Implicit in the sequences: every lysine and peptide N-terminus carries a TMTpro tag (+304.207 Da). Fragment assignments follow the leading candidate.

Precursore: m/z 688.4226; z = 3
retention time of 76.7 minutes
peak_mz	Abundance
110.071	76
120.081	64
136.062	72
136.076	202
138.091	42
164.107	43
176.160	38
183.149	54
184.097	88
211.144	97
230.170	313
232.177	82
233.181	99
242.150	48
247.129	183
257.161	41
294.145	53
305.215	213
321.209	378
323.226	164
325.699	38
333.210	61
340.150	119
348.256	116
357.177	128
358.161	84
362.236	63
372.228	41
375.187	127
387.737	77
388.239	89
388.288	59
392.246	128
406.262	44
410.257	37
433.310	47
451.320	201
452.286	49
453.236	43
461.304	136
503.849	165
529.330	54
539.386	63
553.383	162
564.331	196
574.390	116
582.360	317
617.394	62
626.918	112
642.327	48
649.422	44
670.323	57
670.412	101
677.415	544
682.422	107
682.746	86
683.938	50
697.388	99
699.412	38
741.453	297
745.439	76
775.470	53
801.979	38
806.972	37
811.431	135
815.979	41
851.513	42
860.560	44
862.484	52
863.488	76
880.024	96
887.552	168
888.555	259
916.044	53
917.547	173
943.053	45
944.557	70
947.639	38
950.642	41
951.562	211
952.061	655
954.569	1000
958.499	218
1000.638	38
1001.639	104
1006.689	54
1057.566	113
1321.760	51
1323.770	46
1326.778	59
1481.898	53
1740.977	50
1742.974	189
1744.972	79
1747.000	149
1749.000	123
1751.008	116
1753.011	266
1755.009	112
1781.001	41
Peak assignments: [(582.360, "y2"), (741.453, "b8^2+"), (958.499, "y5"), (305.215, "whole tag"), (451.320, "y1"), (503.849, "b4^2+"), (553.383, "b5^2+"), (461.304, "b2"), (811.431, "y4"), (574.390, "b3"), (1057.566, "y6"), (626.918, "b6^2+"), (682.422, "parent-H2O^3+"), (697.388, "y3"), (682.746, "parent-NH3^3+"), (745.439, "y7^2+"), (120.081, "immonium F"), (362.236, "b1"), (1006.689, "b4"), (1481.898, "b8"), (683.938, "b7^2+"), (433.310, "a2"), (851.513, "y9^2+"), (801.979, "y8^2+"), (806.972, "b9^2+")]
Sequence: GVIKVFNDMK
Conf.: 99%
Theoretical neutral mass: 2062.2431 Da
Mass error: +1.4 ppm
Cleavages seen: 9 of 9
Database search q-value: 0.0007
From protein: Cofilin-1 (CFL1, P23528)
Protein positions: 10-19
Taxon: Homo sapiens
Observed mass: 2062.246 Da
Order not fixed by the main ion series: none

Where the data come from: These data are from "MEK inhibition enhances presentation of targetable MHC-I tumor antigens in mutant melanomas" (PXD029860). Species: Homo sapiens. MHC-I peptide immunoprecipitation from melanoma cell lines treated with MEK inhibitors (binimetinib or trametinib), multiplexed quantitative LC-MS/MS on Orbitrap Q Exactive HF-X or Orbitrap Exploris 480. Enzyme: trypsin. Instrument and fragmentation method: Orbitrap Exploris 480, HCD.